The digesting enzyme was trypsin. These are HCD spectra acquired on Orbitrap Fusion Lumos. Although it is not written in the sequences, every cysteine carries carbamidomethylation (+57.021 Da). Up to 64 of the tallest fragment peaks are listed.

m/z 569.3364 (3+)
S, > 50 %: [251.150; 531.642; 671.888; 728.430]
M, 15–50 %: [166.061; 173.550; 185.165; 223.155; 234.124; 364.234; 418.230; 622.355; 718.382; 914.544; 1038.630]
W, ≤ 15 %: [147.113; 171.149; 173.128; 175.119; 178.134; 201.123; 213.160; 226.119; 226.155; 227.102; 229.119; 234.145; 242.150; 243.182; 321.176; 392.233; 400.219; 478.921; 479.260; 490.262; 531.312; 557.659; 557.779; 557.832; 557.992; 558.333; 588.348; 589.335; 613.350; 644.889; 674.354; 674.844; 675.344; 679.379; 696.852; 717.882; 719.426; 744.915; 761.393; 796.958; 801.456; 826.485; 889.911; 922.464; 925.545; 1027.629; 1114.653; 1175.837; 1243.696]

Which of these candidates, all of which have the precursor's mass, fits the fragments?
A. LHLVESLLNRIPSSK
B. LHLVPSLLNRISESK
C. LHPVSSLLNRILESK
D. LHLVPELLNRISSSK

Option: A; peptide: LHLVESLLNRIPSSK.

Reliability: secure
Peak annotations: 147.113 [y1], 173.128 [internal SL-CO], 185.165 [internal LV-CO], 201.123 [internal SL], 213.160 [internal LV], 223.155 [a2], 229.119 [internal VE], 234.145 [y2], 251.150 [b2], 321.176 [y3], 364.234 [b3], 400.219 [y4-H2O], 418.230 [y4], 479.260 [internal HLVE], 531.312 [y5], 531.642 [y14+++], 557.832 [y10++], 558.333 [y10++ iso1], 588.348 [b10++], 613.350 [y11-H2O++], 622.355 [y11++], 644.889 [b11++], 671.888 [y12++], 679.379 [b6], 719.426 [y13-H2O++], 728.430 [y13++], 796.958 [y14++], 801.456 [y7], 914.544 [y8], 1027.629 [y9], 1114.653 [y10], 1243.696 [y11]